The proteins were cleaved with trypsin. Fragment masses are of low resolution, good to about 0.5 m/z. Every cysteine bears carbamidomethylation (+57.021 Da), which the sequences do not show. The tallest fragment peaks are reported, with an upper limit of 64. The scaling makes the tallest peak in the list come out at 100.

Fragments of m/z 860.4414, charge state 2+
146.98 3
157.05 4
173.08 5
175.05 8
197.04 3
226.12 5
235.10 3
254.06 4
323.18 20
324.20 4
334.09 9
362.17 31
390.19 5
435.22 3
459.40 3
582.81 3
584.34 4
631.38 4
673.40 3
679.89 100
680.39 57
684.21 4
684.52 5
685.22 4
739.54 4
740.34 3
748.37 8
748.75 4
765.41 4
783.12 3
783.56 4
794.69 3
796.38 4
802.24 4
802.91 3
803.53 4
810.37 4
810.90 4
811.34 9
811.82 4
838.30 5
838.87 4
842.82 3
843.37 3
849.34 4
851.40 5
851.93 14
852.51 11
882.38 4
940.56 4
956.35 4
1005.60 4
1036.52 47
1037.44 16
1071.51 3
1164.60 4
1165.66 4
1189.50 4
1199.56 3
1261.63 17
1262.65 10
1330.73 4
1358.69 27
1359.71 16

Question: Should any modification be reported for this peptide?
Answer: Yes, this peptide carries cyclisation to pyroglutamate on the N-terminus.

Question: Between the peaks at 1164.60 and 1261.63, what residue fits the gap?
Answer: They sit 97.03 apart, and that matches proline (P) (residue mass 97.05).

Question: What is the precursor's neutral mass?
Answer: (m/z − 1.00728) × 2 = 1718.868 Da.

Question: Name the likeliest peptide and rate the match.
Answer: [Gln->pyro-Glu]-QIHPPKPGVYTETNR
Match probability: 99%
Alternative assignments: none close

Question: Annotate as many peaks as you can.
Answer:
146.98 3 unassigned
157.05 4 y1-18
173.08 5 unassigned
175.05 8 y1
197.04 3 a2
226.12 5 unassigned
235.10 3 unassigned
254.06 4 unassigned
323.18 20 unassigned
324.20 4 unassigned
334.09 9 a3
362.17 31 b3
390.19 5 y3
435.22 3 unassigned
459.40 3 unassigned
582.81 3 y10^2
584.34 4 unassigned
631.38 4 y11^2
673.40 3 unassigned
679.89 100 y12^2
680.39 57 unassigned
684.21 4 unassigned
684.52 5 b6
685.22 4 unassigned
739.54 4 unassigned
740.34 3 unassigned
748.37 8 y13^2
748.75 4 unassigned
765.41 4 y6-18
783.12 3 unassigned
783.56 4 unassigned
794.69 3 unassigned
796.38 4 unassigned
802.24 4 unassigned
802.91 3 unassigned
803.53 4 unassigned
810.37 4 unassigned
810.90 4 unassigned
811.34 9 unassigned
811.82 4 unassigned
838.30 5 b8
838.87 4 unassigned
842.82 3 unassigned
843.37 3 unassigned
849.34 4 unassigned
851.40 5 prec-18^2
851.93 14 unassigned
852.51 11 unassigned
882.38 4 y7
940.56 4 unassigned
956.35 4 unassigned
1005.60 4 unassigned
1036.52 47 y9
1037.44 16 y9+i
1071.51 3 unassigned
1164.60 4 y10
1165.66 4 unassigned
1189.50 4 unassigned
1199.56 3 unassigned
1261.63 17 y11
1262.65 10 y11+i
1330.73 4 b12
1358.69 27 y12
1359.71 16 y12+i

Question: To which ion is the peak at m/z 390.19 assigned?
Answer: m/z 390.19: y3, the last 3 residues (TNR), charge 1+.

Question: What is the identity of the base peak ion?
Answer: At m/z 679.89: y12^2, corresponding to the last 12 residues (PPKPGVYTETNR), charge 2+.

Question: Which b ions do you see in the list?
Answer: b3, b6, b8 and b12.

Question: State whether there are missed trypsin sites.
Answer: Count: 0.